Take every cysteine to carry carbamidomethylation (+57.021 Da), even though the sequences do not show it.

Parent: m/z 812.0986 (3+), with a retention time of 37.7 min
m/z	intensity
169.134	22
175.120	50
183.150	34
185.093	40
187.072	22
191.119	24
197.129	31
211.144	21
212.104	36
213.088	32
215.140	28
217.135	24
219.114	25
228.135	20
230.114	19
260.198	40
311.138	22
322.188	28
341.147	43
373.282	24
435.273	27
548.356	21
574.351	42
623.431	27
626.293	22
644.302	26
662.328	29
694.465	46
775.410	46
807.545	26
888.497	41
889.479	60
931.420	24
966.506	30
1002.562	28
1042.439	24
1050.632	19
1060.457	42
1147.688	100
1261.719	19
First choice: SPSGPFATGEELNPDQIAHLILK - high, 99%
Modifications: none; Calculated mass: 2433.2540 Da; Precursor mass error: +8.2 ppm; Intensity explained: 66%; Protein match: HD/PDEase domain-containing protein (NITMOv2_3545, A0A0K2GH56); Taxon: Nitrospira moscoviensis; Measured neutral mass: 2433.274 Da; Order taken from the database: S1-P2, S3-A7, T8-E10, D15-Q16, H19-L20, L22-K23
Peak labels: 260.198 y2 | 373.282 y3 | 623.431 y5 | 694.465 y6 | 807.545 y7 | 1050.632 y9 | 1147.688 y10 | 574.351 y10(2+) | 1261.719 y11 | 185.093 b2 | 644.302 b7 | 931.420 b10 | 1060.457 b11 | 311.138 b4-18 | 626.293 b7-18 | 1042.439 b11-18 | 187.072 internal-GE | 191.119 internal-FA-28 | 212.104 internal-NP | 213.088 internal-PD | 219.114 internal-FA | 228.135 internal-LN | 230.114 internal-ATG | 322.188 internal-IAH | 341.147 internal-PDQ | 435.273 internal-IAHL | 662.328 internal-PDQIAH

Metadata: Sample: Nitrospira moscoviensis. Sample details: strain: M-1; genome: NZ_CP011801.1; material: cells; medium: NOB mineral salts medium with nitrite; setting: membrane bioreactor, steady state; extract: membrane protein fraction (DDM solubilised). Digestion was done with trypsin. Instrument for these spectra: Q Exactive.